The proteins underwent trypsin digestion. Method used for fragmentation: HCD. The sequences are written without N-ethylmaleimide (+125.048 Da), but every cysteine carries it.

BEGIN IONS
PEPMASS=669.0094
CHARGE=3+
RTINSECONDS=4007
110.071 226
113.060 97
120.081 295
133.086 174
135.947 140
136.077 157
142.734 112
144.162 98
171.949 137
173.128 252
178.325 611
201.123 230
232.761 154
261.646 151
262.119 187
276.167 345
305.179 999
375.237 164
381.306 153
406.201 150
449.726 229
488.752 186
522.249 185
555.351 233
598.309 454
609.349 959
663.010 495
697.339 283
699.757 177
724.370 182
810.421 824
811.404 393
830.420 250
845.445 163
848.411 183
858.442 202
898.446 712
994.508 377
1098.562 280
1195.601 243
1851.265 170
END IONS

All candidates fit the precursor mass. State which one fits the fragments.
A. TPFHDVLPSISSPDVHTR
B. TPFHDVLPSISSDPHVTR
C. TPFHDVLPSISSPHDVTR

The answer is TPFHDVLPSISSDPHVTR, option B. Matched ions (b and y): 13 for A, 16 for B and 14 for C.

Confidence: 0.99
Peaks accounted for: 110.071 H immonium | 120.081 F immonium | 173.128 int(SI-CO) | 201.123 int(SI) | 276.167 y2 | 305.179 y5++ | 375.237 y3 | 406.201 y7++ | 449.726 y8++ | 488.752 b9-H2O++ | 598.309 y11++ | 609.349 y5 | 663.010 precursor-H2O+++ | 697.339 b6 | 724.370 y6 | 810.421 b7 | 811.404 y7 | 830.420 y15++ | 898.446 y8 | 994.508 b9 | 1098.562 y10 | 1195.601 y11